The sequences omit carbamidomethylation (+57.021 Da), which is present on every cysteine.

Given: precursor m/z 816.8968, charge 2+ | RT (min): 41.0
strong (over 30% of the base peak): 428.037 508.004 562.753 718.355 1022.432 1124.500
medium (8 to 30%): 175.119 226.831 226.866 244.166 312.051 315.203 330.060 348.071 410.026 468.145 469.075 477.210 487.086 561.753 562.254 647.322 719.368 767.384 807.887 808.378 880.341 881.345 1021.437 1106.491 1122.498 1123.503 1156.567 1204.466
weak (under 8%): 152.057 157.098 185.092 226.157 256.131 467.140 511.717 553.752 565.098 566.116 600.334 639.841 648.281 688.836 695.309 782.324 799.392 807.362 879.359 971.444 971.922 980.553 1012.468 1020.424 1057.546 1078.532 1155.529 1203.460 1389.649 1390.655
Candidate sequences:
  [-17.0265]-QEVHGNGLSSYPHPK (90%)
Mods: cyclisation to pyroglutamate on the N-terminus | Precursor mass error: +6.0 ppm | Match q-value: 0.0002 | From protein: Pyruvate dehydrogenase E1 component (aceE, P0AFG9) | Protein positions: 168-182 | Organism: Escherichia coli | Residues the ladder does not order: Q1-V3, G5-N6, G7-Y11, P12-H13, P14-K15
Assignments: [(244.17, "y2"), (1156.57, "y11"), (808.38, "p-NH3²⁺"), (477.21, "b4"), (647.32, "y12²⁺"), (807.89, "p-H2O²⁺"), (695.31, "b13²⁺"), (1155.53, "b11"), (226.16, "y2-H2O"), (648.28, "b6")]

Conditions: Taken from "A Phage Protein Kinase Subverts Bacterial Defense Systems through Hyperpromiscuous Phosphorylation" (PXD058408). The analysed material came from Escherichia coli. Conditions of this sample: material: cells. Proteins were digested with trypsin. The data were collected using HCD fragmentation.